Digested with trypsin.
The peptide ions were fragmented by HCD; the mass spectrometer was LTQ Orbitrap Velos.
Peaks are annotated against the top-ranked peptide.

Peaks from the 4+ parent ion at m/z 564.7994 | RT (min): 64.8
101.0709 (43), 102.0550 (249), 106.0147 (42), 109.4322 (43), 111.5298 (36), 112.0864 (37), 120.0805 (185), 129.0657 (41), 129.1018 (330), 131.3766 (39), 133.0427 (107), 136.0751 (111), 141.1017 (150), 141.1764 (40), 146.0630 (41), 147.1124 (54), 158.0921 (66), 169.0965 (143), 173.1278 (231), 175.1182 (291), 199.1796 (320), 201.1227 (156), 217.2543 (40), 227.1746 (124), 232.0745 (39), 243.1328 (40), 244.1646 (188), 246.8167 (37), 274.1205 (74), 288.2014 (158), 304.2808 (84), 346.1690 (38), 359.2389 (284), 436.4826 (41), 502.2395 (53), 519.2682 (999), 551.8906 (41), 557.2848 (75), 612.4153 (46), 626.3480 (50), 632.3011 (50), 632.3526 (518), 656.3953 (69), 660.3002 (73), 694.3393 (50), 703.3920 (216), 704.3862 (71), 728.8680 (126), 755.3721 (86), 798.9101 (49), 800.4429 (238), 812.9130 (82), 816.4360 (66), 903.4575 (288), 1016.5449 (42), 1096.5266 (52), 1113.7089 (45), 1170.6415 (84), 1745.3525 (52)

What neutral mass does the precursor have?
Multiplying (m/z − 1.00728) by 4 gives a neutral mass of 2255.168 Da.

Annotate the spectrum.
175.1182 y1 +R, 288.2014 y2 +L, 359.2389 y3 +A, 519.2682 y4 +C[Carbamidomethyl], 632.3526 y5 +I, 703.3920 y6 +A, 800.4429 y7 +P, 694.3393 y12++, 201.1227 b2 +TV, 557.2848 b10++, 728.8680 b13++ +ITE, 812.9130 b15++ +PA, 158.0921 y1-NH3, 502.2395 y4-NH3, 1096.5266 b10-NH3, 173.1278 a2, 101.0709 int. AG-CO, 129.0657 int. AG, 141.1017 int. PA-CO, 169.0965 int. PA, 232.0745 int. C[Carbamidomethyl]A, 274.1205 int. IC[Carbamidomethyl], 102.0550 immonium E, 112.0864 immonium R-NH3, 133.0427 immonium C(cam)

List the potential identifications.
TVLRAGDREDITEPAIC[Carbamidomethyl]ALR 99%

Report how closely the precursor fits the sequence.
m/z calculated: 564.7996. Resulting error: -0.3 ppm.

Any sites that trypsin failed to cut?
2 altogether: after R4 and R8.